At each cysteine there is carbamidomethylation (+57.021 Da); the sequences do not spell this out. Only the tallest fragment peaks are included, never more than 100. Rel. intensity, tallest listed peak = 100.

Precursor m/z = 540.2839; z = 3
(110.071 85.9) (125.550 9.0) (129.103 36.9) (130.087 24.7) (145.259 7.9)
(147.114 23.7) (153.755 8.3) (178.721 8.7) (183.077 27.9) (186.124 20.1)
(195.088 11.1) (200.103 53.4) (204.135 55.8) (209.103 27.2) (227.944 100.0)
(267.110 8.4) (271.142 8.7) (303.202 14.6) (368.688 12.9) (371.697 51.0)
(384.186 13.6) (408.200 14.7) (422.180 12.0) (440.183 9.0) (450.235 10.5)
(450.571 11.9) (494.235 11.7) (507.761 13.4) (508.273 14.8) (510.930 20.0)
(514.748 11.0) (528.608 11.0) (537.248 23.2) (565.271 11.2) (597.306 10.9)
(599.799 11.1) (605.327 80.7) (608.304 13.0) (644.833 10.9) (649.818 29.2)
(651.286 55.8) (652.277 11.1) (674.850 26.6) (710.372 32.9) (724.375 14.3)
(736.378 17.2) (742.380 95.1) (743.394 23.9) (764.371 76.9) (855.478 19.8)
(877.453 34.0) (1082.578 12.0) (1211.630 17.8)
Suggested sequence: AQAHENIIHGSGTVGK, probability 99%
Theoretical neutral mass: 1617.8223 Da | Matched intensity: 76% | Backbone bonds with an ion: 12 of 15 | Organism: Heterocephalus glaber | Observed mass: 1617.830 Da
Assigned peaks: imm H (110.071) | y1-H2O (129.103) | y1-NH3 (130.087) | y1 (147.114) | b2-NH3 (183.077) | y2-H2O (186.124) | internal-HG (195.088) | b2 (200.103) | y2 (204.135) | internal-AH (209.103) | internal-HE (267.110) | b3 (271.142) | y3 (303.202) | y8 2+ (371.697) | b4 (408.200) | y13 3+ (450.235) | y13 3+ isotope (450.571) | internal-HENI (494.235) | b9 2+ (507.761) | b5 (537.248) | y7 (605.327) | b12 2+ (608.304) | b13-H2O 2+ (649.818) | b6 (651.286) | y13 2+ (674.850) | y14 2+ (710.372) | y8-H2O (724.375) | a7 (736.378) | y8 (742.380) | b7 (764.371) | y9 (855.478) | b8 (877.453) | y12 (1211.630)

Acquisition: Species listed for the study: Mus musculus and Heterocephalus glaber. Sample details: extract: in-gel tryptic digest. The enzyme used for digestion was trypsin. Instrument: Orbitrap Exploris 480; fragmentation: HCD.